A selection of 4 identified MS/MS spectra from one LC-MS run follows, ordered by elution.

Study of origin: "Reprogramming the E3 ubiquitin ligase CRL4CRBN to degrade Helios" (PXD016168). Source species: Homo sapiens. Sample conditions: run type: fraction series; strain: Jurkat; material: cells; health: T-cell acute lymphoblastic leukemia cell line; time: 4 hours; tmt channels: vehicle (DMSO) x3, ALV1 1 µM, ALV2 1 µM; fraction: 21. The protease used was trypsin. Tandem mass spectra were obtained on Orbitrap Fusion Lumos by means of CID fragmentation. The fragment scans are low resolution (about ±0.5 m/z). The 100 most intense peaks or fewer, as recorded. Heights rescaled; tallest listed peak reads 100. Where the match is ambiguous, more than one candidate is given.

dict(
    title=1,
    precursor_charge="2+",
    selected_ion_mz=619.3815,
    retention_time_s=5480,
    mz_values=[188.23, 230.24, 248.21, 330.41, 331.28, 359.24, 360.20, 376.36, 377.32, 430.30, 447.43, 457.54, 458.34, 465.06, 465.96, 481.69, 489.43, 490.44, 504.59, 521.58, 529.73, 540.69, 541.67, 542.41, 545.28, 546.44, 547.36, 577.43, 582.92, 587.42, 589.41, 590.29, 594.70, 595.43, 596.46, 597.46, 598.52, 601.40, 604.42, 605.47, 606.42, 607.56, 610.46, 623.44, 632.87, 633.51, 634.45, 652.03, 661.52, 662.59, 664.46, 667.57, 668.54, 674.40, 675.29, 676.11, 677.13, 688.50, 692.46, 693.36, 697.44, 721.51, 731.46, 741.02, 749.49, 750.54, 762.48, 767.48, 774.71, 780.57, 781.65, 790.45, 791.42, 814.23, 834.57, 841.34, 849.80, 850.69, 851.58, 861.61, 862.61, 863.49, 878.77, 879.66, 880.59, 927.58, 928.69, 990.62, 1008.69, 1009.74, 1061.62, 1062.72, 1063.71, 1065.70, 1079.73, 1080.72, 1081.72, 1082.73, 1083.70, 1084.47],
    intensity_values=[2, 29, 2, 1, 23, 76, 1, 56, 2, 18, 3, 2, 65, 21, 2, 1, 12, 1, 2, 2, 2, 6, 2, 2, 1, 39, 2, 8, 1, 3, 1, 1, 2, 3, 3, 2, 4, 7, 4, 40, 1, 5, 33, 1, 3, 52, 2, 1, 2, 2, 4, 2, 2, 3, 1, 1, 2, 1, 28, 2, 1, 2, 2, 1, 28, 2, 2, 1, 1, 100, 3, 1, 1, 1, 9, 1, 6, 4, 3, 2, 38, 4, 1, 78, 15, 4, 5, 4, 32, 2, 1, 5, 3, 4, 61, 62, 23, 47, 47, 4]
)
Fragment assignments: 376.36: y1 +K(tmt), 489.43: y2 +I, 546.44: y3 +G, 633.51: y4 +S, 780.57: y5 +F, 879.66: y6 +V, 359.24: b1 +(tmt)-E, 458.34: b2 +V, 605.47: b3 +F, 692.46: b4 +S, 749.49: b5 +G, 862.61: b6 +I, 861.61: y6-H2O, 587.42: b3-H2O, 674.40: b4-H2O, 331.28: a1, 430.30: a2, 577.43: a3, 664.46: a4, 834.57: a6, 610.46: precursor-H2O²⁺, 360.20: b1 iso1, 377.32: y1 iso1, 490.44: y2 iso1, 547.36: y3 iso1, 606.42: b3 iso1, 634.45: y4 iso1, 675.29: b4-H2O iso1, 693.36: b4 iso1, 750.54: b5 iso1, 781.65: y5 iso1, 863.49: b6 iso1, 880.59: y6 iso1
Top candidate: (tmt)-EVFSGIK(tmt)
Posterior probability: 0.99
Other candidates: n/a
Monoisotopic mass: 1236.7484 Da
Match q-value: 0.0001

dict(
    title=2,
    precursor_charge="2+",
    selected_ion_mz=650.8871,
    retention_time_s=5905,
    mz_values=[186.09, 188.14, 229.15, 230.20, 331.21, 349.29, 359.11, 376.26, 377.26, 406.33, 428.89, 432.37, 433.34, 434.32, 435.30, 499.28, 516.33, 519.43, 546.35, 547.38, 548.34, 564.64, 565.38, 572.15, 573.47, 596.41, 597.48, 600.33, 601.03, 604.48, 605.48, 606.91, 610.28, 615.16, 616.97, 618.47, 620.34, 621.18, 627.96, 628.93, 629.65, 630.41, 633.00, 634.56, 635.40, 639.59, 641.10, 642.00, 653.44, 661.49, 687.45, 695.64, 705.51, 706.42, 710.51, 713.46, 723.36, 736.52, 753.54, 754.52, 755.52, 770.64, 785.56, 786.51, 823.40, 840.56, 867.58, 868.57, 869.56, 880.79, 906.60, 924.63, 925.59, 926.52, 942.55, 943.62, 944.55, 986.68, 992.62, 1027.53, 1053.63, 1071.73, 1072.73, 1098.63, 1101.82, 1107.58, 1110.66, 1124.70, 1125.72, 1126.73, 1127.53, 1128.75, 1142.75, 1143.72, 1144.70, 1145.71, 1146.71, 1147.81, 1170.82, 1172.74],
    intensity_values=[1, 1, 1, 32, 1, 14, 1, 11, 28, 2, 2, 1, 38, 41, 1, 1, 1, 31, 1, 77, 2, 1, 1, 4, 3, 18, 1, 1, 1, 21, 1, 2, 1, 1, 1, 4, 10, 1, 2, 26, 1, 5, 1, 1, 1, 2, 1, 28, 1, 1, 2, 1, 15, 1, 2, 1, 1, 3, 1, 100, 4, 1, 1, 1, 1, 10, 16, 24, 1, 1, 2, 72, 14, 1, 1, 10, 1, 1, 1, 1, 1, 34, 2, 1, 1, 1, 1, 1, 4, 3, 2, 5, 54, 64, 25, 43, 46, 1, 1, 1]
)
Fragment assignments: 376.26: y1 +K(tmt), 433.34: y2 +G, 596.41: y3 +Y, 754.52: y5 +TG, 867.58: y6 +I, 924.63: y7 +G, 377.26: b1 +(tmt)-F, 434.32: b2 +G, 547.38: b3 +I, 705.51: b5 +TG, 868.57: b6 +Y, 925.59: b7 +G, 736.52: y5-H2O, 630.41: b4-H2O, 687.45: b5-H2O, 349.29: a1, 519.43: a3, 840.56: a6, 642.00: precursor-H2O²⁺, 435.30: b2 iso1, 548.34: b3 iso1, 597.48: y3 iso1, 706.42: b5 iso1, 755.52: y5 iso1, 869.56: b6 iso1, 926.52: b7 iso1
Top candidate: (tmt)-FGITGYGK(tmt)
Posterior probability: 0.99
Other candidates: n/a
Monoisotopic mass: 1299.7593 Da
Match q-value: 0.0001

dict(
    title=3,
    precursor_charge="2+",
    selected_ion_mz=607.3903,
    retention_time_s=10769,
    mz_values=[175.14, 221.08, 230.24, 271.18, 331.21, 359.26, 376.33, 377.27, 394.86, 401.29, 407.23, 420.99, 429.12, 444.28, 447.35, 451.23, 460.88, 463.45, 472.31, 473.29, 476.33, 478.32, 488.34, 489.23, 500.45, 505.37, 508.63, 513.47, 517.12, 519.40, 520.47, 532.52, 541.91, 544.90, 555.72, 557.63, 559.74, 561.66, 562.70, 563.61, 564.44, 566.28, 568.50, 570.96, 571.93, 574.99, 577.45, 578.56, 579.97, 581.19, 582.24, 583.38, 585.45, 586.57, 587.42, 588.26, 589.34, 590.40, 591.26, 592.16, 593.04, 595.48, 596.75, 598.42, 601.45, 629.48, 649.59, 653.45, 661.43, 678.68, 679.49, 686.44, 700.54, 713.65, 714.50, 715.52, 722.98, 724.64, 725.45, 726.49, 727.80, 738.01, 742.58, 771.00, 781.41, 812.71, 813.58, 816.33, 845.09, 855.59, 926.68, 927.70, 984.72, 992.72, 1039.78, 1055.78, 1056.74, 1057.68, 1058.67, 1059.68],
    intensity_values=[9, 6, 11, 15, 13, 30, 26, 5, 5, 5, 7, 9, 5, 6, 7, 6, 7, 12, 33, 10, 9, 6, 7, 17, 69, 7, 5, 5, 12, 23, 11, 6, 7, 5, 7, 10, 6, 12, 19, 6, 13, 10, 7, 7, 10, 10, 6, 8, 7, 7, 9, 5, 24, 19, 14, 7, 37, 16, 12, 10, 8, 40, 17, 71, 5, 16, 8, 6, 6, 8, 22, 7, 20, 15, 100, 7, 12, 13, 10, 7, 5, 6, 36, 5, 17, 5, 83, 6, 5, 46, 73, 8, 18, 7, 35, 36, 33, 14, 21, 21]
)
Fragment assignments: 175.14: y1 +R, 401.29: y3 +IL, 500.45: y4 +V, 629.48: y5 +E, 742.58: y6 +I, 855.59: y7 +I, 359.26: b1 +(tmt)-E, 472.31: b2 +I, 585.45: b3 +I, 714.50: b4 +E, 813.58: b5 +V, 926.68: b6 +I, 1039.78: b7 +L, 331.21: a1, 598.42: precursor-H2O²⁺, 473.29: b2 iso1, 715.52: b4 iso1, 927.70: b6 iso1
Top candidate: (tmt)-EIIEVILR
Posterior probability: 0.99
Other candidates: n/a
Monoisotopic mass: 1212.7645 Da
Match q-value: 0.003

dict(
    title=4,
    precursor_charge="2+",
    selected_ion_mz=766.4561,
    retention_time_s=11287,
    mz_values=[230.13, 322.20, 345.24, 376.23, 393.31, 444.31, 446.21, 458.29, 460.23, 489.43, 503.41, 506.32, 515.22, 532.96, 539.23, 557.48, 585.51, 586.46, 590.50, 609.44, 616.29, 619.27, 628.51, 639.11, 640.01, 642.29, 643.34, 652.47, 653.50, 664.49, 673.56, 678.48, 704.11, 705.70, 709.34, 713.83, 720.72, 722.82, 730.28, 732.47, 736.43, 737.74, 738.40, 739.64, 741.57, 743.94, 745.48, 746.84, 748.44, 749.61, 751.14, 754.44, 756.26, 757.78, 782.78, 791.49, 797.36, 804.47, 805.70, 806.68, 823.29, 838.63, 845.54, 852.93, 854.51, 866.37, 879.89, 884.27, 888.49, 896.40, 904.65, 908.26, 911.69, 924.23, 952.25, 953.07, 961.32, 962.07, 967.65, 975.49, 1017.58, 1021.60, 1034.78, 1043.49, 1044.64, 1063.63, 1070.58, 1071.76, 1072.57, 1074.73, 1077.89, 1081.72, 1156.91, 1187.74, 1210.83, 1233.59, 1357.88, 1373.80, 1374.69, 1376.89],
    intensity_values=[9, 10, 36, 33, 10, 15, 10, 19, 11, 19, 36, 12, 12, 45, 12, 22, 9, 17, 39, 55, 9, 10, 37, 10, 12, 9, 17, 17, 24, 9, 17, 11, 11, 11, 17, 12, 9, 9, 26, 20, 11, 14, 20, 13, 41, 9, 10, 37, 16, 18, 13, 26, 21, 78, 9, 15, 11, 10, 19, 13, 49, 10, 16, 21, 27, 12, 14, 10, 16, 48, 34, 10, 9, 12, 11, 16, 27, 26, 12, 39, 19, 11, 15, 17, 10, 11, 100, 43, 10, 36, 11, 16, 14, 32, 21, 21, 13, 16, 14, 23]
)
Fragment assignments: 322.20: y2 +FR, 678.48: y5 +LNE, 791.49: y6 +I, 904.65: y7 +I, 975.49: y8 +A, 1074.73: y9 +V, 1187.74: y10 +I, 345.24: b1 +(tmt)-D, 458.29: b2 +I, 557.48: b3 +V, 628.51: b4 +A, 741.57: b5 +I, 854.51: b6 +I, 967.65: b7 +L, 1081.72: b8 +N, 1210.83: b9 +E, 1357.88: b10 +F, 1063.63: b8-H2O, 757.78: precursor-H2O²⁺
Top candidate: (tmt)-DIVAIILNEFR
Posterior probability: 0.99
Other candidates: n/a
Monoisotopic mass: 1530.8973 Da
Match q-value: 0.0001